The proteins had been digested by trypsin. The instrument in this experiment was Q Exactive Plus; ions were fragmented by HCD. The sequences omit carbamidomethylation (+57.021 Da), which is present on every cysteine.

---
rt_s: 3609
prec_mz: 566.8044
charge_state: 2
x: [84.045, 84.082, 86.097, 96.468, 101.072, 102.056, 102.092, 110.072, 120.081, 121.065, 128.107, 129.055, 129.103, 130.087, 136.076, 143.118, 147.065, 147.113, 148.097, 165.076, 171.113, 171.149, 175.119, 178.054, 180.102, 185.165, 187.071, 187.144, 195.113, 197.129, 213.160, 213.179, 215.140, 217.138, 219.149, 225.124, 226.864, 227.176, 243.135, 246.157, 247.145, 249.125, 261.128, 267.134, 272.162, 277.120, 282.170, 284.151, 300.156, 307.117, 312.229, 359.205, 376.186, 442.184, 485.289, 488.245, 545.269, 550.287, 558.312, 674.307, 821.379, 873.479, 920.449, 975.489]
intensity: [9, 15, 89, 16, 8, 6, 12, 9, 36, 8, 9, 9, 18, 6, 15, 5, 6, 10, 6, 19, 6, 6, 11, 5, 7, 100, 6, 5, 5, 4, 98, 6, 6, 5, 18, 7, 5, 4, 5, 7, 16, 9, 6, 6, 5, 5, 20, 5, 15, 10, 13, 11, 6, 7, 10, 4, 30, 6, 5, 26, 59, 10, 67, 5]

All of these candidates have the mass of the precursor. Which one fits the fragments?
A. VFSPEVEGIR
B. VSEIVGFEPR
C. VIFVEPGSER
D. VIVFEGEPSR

Option D: VIVFEGEPSR.

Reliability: confident, 99%
Ion assignments: {"175.119": "y1 +R", "359.205": "y3 +PS", "488.245": "y4 +E", "545.269": "y5 +G", "674.307": "y6 +E", "821.379": "y7 +F", "920.449": "y8 +V", "213.160": "b2 +VI", "312.229": "b3 +V", "185.165": "a2", "187.071": "EG internal", "219.149": "VF-CO internal", "247.145": "VF internal", "249.125": "FE-CO internal", "277.120": "FE internal", "376.186": "VFE internal", "84.045": "E-H2O immonium", "86.097": "L/I immonium", "102.056": "E immonium", "120.081": "F immonium"}